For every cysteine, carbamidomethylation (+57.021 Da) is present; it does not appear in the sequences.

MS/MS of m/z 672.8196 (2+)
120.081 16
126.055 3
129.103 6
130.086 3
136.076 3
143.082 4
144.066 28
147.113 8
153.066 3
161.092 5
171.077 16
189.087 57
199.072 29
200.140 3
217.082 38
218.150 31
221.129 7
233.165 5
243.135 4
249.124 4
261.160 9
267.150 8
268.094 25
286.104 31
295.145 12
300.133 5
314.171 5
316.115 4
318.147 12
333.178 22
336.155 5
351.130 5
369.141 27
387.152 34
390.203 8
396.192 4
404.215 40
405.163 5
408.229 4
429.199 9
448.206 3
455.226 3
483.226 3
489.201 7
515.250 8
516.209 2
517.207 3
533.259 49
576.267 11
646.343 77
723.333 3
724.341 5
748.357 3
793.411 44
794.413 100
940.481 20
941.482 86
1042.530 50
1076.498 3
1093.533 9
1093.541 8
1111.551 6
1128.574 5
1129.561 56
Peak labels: 147.113 is y1, 218.150 is y2, 333.178 is y3, 404.215 is y4, 533.259 is y5, 646.343 is y6, 793.411 is y7, 940.481 is y8, 217.082 is b2, 405.163 is b4, 129.103 is y1-H2O, 130.086 is y1-NH3, 200.140 is y2-H2O, 515.250 is y5-H2O, 199.072 is b2-H2O, 286.104 is b3-H2O, 387.152 is b4-H2O, 189.087 is a2, 221.129 is TF-CO internal, 233.165 is FL-CO internal, 243.135 is LE internal, 249.124 is TF internal, 261.160 is FL internal, 267.150 is FF-CO internal, 295.145 is FF internal, 314.171 is LEA internal, 316.115 is EAD internal, 318.147 is STF-H2O internal, 336.155 is STF internal, 390.203 is FLE internal, 396.192 is TFF internal, 408.229 is FFL internal, 429.199 is LEAD internal, 483.226 is STFF internal, 120.081 is imm. F
Peptide call: DTSTFFLEADAK (0.99)
Modified residues: none
Formula: C60H89N13O22
Calculated mass: 1343.6245 Da
Explained intensity: 56%
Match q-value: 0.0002
Measured neutral mass: 1343.625 Da
Order not fixed by the main ion series: D1-T2, S3-T4

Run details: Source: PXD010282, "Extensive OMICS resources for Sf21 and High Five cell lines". Species in the dataset: Spodoptera frugiperda and Trichoplusia ni. Conditions of this sample: strain: High Five; material: cells; extract: tryptic peptides, high pH reversed-phase prefractionated; method: MaxQuant Andromeda peak list, HCD FTMS. Proteins were proteolysed with trypsin. Fragment m/z values are singly charged equivalents where a charge could be assigned, and as recorded otherwise.